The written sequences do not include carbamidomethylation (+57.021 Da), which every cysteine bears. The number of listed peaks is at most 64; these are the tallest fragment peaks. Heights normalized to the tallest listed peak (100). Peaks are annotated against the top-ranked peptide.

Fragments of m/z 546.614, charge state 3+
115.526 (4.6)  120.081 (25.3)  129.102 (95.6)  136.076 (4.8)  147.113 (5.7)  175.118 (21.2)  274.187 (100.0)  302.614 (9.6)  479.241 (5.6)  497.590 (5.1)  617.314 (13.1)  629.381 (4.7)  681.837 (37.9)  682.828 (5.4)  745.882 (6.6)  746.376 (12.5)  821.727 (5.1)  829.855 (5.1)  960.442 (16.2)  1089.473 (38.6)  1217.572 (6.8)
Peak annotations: [(120.081, "immonium F"), (136.076, "immonium Y"), (175.118, "y1"), (274.187, "y2"), (479.241, "y8++"), (497.590, "y12+++"), (617.314, "y10++"), (681.837, "y11++"), (682.828, "b11++"), (745.882, "y12++")]
Possible identities:
1) FKEYIGREEPDVR - 99%
Calculated mass: 1636.8209 Da; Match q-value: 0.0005; Organism: Aspergillus brasiliensis; Residues the ladder does not order: Y4-I5, G6-D11

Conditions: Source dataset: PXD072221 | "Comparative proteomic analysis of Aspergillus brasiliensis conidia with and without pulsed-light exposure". Source species: Aspergillus brasiliensis CBS 101740. Recorded for this sample: strain: CBS 101740; material: conidia; treatment: untreated control; dose: 0 J/cm2. Proteolysis: trypsin. Analysis was carried out on Q Exactive HF.